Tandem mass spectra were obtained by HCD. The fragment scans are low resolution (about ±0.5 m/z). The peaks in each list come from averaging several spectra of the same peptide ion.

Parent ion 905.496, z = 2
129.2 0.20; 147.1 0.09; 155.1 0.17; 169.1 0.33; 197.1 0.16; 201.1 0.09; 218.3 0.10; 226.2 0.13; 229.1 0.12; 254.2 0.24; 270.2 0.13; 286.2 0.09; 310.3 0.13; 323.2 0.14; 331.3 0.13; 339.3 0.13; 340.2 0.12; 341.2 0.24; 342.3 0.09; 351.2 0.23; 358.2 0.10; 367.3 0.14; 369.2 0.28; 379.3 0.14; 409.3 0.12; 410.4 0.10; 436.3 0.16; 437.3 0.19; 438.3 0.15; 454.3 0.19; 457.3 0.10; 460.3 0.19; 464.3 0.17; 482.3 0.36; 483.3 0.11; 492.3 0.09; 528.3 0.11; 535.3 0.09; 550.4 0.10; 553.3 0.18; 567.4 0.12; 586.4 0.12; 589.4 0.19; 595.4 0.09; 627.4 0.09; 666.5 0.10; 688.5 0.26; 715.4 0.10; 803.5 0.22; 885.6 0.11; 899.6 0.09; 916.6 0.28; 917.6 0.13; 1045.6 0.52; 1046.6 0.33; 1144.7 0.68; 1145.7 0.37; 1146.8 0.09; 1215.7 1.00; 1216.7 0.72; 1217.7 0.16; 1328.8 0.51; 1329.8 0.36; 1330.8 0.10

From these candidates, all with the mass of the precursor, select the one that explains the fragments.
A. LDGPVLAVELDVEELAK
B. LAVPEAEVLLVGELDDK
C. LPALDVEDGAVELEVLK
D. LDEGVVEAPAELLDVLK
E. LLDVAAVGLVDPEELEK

Candidate A: LDGPVLAVELDVEELAK. The number of matched b and y ions is 17 for A, 3 for B, 1 for C, 3 for D and 2 for E.

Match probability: 0.99
Interpreted peaks:
147.1 → y1+
218.3 → y2+
331.3 → y3+
460.3 → y4+
589.4 → y5+
688.5 → y6+
803.5 → y7+
916.6 → y8+
1045.6 → y9+
1144.7 → y10+
1215.7 → y11+
1328.8 → y12+
229.1 → b2+
286.2 → b3+
482.3 → b5+
595.4 → b6+
666.5 → b7+
129.2 → y1-H2O+
899.6 → y8-NH3+
464.3 → b5-H2O+
454.3 → a5+
567.4 → a6+
201.1 → a2+ or y2-NH3+
483.3 → b5+ 13C
917.6 → y8+ 13C
1046.6 → y9+ 13C
1145.7 → y10+ 13C
1216.7 → y11+ 13C
1329.8 → y12+ 13C